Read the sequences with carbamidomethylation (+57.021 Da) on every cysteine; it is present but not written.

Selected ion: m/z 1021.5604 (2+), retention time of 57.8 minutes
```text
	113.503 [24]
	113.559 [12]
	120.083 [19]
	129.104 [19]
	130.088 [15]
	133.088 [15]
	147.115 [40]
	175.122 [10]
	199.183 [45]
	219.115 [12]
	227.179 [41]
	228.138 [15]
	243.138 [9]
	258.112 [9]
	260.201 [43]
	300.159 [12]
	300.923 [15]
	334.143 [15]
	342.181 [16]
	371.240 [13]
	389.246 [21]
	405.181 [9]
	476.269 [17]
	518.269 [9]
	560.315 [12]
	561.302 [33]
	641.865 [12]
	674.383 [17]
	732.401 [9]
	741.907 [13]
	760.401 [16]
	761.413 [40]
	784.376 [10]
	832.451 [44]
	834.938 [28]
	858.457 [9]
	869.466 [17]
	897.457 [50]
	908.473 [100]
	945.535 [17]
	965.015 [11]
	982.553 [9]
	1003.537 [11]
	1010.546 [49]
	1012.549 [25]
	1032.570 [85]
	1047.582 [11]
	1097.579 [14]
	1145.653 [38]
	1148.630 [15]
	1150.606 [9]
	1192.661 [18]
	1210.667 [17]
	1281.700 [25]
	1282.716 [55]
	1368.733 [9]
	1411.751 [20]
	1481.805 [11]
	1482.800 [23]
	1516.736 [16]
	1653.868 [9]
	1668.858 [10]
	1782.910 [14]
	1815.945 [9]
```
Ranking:
* LIFGEAEHISIASLGDEIK (firm)
Modifications: none; Formula: C92H148N22O30; Precursor error: +16.2 ppm; Matched intensity: 82%; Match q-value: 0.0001; Source protein: Aminotransferase (aspB, A0A1D2K806); Order not fixed by the main ion series: G4-E5, G15-D16
What each peak is:
120.083  immonium F
129.104  y1-H2O
130.088  y1-NH3
147.115  y1
199.183  a2
227.179  b2
243.138  int EI
258.112  int GEA
260.201  y2
334.143  int FGE
389.246  y3
405.181  int FGEA
560.315  b5
561.302  y5
641.865  y12++
674.383  y6
732.401  b14-H2O++
741.907  y14++
760.401  b7
761.413  y7
832.451  y8
834.938  y16++
869.466  a8
897.457  b8
908.473  y17++
945.535  y9
965.015  y18++
982.553  a9
1010.546  b9
1012.549  p-H2O++
1032.570  y10
1097.579  b10
1145.653  y11
1192.661  b11-H2O
1210.667  b11
1281.700  b12
1282.716  y12
1368.733  b13
1411.751  y13
1481.805  b14
1482.800  y14
1653.868  b16
1668.858  y16
1782.910  b17
1815.945  y17

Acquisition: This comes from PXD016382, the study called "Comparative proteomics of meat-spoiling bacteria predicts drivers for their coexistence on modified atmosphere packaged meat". The sample was digested using trypsin. Instrument: Q Exactive HF-X, HCD.